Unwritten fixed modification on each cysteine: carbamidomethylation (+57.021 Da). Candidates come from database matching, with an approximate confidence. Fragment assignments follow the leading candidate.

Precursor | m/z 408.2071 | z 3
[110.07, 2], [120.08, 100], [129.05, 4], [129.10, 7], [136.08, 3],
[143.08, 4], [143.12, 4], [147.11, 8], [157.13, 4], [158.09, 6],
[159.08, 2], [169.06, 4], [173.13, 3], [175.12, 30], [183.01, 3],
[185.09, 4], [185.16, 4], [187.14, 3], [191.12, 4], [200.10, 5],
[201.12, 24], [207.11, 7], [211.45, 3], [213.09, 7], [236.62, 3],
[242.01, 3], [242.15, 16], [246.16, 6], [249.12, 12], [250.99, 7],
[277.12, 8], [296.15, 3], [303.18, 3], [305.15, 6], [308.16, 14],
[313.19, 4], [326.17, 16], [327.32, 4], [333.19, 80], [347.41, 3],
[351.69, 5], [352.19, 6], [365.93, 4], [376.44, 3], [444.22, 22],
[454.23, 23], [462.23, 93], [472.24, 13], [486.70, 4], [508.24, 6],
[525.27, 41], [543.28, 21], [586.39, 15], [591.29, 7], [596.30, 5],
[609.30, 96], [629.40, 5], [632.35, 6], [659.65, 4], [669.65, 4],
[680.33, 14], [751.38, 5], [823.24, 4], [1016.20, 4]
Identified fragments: y1 (175.12), y2 (246.16), y3 (333.19), y4 (462.23), y5 (609.30), y5++ (305.15), y6 (680.33), y7 (751.38), b4 (472.24), b5 (543.28), y1-NH3 (158.09), y4-H2O (444.22), y5-H2O (591.29), y5-H2O++ (296.15), b2-H2O (213.09), b3-H2O (326.17), b4-H2O (454.23), b5-H2O (525.27), b6-H2O (596.30), internal AA (143.08), internal SA (159.08), internal QA (200.10), internal IQ (242.15), internal FE-CO (249.12), internal FE (277.12), internal IQA (313.19), immonium F (120.08)
Peptide: ETIQAAFESAR
Probability: 0.99
Modified residues: none
Calculated mass: 1221.5990 Da
Explained intensity: 76%
Bonds covered: 7 of 10
Taxon: Homo sapiens
Precursor neutral mass: 1221.599 Da

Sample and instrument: The sample under study is from Homo sapiens. Protease used: trypsin. Peptides were fragmented with HCD.